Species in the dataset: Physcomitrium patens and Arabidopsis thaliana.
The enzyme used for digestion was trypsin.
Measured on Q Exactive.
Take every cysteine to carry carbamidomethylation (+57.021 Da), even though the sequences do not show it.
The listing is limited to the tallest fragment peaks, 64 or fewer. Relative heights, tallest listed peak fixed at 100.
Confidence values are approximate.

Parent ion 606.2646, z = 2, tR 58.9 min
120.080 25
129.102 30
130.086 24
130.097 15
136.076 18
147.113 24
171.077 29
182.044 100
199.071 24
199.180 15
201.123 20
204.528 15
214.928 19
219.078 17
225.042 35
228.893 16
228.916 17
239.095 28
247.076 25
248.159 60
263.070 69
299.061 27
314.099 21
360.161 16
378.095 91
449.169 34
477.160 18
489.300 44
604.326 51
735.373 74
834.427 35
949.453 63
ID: DM(+15.99)DVMDLQTK - 0.99
Mass error: -5.2 ppm
Explained intensity: 64%
Backbone bonds with an ion: 7 of 9
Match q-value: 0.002
Neutral mass: 1210.515 Da
Identified fragments:
y1-H2O: 129.10
y1-NH3: 130.09
y1: 147.11
b2-CH4SO: 199.07
internal MD-CO: 219.08
internal MD: 247.08
y2: 248.16
b2: 263.07
b3-CH4SO: 314.10
b3: 378.10
a4: 449.17
b4: 477.16
y4: 489.30
y5: 604.33
y6: 735.37
y7: 834.43
y8: 949.45